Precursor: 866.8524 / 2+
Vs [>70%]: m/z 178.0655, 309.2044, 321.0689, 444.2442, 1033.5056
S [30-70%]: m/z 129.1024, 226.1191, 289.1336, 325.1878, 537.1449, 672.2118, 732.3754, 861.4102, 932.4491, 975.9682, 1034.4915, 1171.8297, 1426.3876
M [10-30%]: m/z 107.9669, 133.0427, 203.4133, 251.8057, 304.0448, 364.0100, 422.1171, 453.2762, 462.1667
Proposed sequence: C[+57.0215]C[+57.0215]TDYTAEC[+57.0215]KPQVT (very strong)
Molecular formula: C69H109N19O27S3
Calculated monoisotopic mass: 1731.6902 Da
Precursor mass error: +0.0 ppm
Matched intensity: 57%
Bonds covered: 8 of 13
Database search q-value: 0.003
From protein: Vitronectin (VTN, P04004)
Protein positions: 50-63
Organism: Homo sapiens
Observed mass: 1731.690 Da
Matched peaks: y4 at 444.2442; y6 at 732.3754; y7 at 861.4102; y8 at 932.4491; y9 at 1033.5056; b2 at 321.0689; b3 at 422.1171; b4 at 537.1449; a1 at 133.0427; int. PQ at 226.1191; int. C[+57.0215]K at 289.1336; int. PQV at 325.1878; int. TAEC[+57.0215] at 462.1667

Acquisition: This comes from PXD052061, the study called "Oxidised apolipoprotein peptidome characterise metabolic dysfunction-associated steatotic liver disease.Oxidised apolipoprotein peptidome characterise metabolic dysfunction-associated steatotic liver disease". This one is from Homo sapiens. Experimental condition: material: serum. Note that the peptides were measured with no protease digestion. Mass spectrometer: Q Exactive.